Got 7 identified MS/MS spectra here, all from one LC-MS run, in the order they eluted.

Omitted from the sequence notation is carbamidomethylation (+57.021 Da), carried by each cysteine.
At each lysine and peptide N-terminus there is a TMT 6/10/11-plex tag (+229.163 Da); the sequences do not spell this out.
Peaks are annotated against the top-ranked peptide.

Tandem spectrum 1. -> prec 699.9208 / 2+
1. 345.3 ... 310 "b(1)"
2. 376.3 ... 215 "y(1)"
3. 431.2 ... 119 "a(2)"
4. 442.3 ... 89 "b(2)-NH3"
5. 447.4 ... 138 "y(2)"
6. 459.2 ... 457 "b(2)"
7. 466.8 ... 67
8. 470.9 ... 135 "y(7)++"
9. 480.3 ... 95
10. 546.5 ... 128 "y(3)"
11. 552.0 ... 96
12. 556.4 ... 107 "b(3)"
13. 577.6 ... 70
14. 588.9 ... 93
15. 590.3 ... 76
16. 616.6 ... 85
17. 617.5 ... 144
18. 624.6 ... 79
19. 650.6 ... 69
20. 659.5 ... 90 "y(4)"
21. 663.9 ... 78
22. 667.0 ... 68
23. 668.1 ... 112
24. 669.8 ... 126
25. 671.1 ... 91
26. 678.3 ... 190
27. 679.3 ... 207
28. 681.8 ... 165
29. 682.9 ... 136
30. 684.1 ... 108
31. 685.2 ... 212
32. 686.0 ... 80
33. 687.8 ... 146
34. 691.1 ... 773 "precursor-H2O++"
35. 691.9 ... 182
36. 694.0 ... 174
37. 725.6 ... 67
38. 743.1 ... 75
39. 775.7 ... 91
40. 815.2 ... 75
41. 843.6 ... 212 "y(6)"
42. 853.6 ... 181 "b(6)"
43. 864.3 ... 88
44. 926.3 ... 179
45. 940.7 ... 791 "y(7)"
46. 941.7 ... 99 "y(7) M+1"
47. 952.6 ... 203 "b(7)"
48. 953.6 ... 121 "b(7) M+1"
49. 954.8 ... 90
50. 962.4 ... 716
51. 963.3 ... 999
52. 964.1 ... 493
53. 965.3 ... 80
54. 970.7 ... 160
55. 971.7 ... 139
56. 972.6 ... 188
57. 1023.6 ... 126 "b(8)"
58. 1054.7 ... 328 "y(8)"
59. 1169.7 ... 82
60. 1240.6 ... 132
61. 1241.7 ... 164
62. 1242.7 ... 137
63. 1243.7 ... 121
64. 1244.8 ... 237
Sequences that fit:
- DNPPSLVAK 0.99

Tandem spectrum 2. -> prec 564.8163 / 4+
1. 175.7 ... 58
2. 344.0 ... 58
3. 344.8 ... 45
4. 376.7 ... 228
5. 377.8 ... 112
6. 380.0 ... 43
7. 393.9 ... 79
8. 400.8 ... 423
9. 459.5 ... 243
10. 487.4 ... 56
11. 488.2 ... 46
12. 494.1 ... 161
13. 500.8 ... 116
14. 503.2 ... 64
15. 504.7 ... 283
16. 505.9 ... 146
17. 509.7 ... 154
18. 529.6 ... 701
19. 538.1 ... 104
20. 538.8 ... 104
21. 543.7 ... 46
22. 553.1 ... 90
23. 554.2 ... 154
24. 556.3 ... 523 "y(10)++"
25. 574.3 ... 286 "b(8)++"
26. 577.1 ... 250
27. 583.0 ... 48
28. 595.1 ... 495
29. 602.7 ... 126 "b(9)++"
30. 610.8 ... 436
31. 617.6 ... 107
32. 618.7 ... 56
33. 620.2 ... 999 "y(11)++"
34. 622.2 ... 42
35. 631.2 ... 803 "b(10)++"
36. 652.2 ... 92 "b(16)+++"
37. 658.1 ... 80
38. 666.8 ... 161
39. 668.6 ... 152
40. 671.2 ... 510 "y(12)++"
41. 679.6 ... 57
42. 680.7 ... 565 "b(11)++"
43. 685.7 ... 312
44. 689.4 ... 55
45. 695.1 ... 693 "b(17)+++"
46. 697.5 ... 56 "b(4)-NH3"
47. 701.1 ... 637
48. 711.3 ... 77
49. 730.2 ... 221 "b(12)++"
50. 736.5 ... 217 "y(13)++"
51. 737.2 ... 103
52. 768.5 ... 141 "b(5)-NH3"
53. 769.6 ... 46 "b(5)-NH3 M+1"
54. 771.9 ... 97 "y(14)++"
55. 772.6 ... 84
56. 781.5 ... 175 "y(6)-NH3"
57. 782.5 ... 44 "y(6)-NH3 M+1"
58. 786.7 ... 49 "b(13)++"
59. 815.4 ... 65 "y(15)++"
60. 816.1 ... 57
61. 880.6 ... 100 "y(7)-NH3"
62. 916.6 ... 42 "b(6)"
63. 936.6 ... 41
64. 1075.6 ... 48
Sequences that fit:
- RLQSAMTEGGVVLREPQR 0.99

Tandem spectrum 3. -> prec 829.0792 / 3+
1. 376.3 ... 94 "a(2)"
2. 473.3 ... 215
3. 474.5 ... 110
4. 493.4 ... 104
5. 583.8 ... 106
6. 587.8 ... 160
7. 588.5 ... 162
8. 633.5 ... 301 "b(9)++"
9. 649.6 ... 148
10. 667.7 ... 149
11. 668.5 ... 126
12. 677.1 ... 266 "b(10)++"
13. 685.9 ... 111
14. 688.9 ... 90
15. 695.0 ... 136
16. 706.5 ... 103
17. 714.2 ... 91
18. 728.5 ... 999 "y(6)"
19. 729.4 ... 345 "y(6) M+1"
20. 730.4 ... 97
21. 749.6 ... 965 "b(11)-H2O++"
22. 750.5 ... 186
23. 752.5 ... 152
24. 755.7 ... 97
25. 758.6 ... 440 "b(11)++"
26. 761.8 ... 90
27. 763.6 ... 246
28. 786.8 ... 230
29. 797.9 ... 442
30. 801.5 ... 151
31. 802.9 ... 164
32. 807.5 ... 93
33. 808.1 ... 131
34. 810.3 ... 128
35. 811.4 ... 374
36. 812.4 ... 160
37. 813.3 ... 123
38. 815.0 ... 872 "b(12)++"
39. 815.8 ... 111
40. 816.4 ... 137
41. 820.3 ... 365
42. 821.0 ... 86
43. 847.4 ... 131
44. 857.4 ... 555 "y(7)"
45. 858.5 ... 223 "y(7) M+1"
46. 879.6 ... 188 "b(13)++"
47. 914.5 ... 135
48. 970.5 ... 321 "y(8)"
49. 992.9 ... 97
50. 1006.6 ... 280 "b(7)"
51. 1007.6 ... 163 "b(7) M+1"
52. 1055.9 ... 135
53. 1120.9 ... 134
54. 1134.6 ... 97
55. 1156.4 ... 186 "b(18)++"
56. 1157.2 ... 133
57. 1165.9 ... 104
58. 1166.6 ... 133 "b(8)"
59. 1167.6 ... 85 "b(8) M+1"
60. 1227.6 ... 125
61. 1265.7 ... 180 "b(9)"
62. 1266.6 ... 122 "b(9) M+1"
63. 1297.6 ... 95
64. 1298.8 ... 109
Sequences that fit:
- SSVQDFICVSYLEPEQQAR 0.90

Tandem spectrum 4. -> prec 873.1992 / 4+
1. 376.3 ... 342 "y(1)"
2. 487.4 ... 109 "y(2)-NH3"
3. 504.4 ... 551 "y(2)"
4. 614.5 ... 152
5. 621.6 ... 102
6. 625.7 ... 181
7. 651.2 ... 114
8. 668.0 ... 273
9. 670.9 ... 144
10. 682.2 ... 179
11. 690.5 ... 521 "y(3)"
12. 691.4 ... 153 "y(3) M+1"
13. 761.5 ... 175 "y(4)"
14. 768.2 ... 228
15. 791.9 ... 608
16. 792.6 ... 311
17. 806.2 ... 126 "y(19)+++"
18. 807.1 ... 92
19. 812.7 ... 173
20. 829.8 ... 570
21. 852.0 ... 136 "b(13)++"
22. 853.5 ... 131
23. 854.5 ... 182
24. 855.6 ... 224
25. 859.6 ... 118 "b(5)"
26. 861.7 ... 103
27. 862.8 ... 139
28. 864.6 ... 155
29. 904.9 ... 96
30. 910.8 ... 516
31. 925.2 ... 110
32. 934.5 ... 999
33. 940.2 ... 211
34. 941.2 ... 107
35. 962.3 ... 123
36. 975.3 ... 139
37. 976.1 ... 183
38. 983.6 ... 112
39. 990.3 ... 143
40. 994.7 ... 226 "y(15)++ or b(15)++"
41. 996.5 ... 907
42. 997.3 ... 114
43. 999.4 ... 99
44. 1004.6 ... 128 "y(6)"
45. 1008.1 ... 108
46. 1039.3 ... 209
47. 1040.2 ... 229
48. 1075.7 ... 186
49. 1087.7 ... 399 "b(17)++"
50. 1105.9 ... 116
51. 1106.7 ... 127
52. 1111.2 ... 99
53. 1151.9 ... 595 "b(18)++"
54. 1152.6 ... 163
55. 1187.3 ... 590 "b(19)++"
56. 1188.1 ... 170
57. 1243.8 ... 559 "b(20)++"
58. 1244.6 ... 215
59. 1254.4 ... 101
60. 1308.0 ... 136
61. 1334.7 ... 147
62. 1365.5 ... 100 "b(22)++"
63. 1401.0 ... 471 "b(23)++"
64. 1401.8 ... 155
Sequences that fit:
- QIEQMQSLISDAEERGEQALQDAWQK 0.99

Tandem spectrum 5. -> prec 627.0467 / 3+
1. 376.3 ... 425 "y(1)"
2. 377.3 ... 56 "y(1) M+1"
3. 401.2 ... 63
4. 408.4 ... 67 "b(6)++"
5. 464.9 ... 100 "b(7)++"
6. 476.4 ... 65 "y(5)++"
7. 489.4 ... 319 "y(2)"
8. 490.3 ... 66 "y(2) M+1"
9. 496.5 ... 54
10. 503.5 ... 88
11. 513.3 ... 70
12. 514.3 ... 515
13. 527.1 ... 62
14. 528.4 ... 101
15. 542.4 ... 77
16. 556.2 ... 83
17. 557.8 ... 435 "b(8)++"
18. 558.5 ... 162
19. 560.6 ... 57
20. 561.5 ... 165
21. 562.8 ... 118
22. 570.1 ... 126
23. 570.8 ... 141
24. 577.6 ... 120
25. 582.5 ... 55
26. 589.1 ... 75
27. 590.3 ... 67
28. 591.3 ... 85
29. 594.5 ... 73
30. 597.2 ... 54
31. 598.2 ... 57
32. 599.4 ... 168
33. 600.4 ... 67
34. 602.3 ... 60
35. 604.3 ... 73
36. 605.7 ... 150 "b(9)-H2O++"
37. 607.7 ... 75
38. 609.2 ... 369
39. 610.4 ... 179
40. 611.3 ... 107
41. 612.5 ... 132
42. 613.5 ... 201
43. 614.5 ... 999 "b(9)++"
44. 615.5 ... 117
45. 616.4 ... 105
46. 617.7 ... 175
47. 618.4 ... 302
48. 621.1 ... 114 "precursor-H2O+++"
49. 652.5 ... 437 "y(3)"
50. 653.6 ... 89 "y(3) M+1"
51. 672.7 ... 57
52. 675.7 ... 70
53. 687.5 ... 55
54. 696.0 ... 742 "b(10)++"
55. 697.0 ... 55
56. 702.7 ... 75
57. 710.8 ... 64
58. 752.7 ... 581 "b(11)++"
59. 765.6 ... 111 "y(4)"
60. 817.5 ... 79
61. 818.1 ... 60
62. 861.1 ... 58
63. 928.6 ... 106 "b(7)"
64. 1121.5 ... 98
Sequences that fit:
- AAIMQALWLYIK 0.90

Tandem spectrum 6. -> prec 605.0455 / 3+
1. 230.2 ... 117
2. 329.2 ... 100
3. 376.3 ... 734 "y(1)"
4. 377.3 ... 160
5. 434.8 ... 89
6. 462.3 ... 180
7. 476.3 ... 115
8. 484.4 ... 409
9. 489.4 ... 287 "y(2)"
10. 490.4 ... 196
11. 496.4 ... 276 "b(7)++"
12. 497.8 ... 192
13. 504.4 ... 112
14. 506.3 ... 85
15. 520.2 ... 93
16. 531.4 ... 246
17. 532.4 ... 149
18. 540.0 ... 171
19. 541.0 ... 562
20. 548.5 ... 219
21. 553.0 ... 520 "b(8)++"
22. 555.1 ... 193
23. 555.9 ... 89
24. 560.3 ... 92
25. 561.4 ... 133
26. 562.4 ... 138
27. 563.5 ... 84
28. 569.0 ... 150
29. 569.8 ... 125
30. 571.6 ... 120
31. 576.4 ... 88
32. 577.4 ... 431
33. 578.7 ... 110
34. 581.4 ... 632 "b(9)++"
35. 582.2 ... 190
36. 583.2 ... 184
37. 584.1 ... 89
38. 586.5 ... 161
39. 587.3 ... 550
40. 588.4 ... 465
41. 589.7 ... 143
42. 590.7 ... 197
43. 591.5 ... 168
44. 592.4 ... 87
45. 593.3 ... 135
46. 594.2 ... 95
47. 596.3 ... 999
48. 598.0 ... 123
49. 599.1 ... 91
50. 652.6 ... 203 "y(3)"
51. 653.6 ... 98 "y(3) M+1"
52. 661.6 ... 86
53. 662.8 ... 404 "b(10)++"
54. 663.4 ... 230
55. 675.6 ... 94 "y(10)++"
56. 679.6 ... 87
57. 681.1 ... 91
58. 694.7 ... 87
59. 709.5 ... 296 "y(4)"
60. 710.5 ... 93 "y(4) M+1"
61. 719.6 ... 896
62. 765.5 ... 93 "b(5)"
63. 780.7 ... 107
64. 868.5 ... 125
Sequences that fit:
- FSTLSLLLGYLK 0.90

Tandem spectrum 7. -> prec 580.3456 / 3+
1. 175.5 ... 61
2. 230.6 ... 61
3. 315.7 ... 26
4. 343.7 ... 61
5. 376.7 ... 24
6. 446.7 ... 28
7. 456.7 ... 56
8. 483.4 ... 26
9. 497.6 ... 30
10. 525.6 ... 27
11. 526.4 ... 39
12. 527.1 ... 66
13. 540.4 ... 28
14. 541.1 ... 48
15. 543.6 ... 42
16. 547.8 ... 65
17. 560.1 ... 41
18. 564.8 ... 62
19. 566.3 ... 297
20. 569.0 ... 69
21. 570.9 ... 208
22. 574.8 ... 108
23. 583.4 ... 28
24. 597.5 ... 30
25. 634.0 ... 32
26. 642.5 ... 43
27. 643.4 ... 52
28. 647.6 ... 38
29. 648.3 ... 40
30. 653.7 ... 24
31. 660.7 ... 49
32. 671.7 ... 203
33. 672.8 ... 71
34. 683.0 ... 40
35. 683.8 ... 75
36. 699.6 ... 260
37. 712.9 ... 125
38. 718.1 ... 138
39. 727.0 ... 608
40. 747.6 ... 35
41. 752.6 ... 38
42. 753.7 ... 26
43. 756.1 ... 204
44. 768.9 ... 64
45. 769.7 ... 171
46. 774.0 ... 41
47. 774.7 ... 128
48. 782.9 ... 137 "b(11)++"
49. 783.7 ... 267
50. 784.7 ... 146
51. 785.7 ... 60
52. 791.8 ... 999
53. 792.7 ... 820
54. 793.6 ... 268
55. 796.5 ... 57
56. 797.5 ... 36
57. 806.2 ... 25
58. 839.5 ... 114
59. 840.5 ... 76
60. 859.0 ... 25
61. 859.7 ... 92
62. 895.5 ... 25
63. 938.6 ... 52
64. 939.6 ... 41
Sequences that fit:
- NTNQRLEPIRLR 0.90

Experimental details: The sample was sourced from Homo sapiens. The sample was digested using trypsin. Setup: Orbitrap Fusion Lumos, CID. The fragment scans are low resolution (about ±0.5 m/z).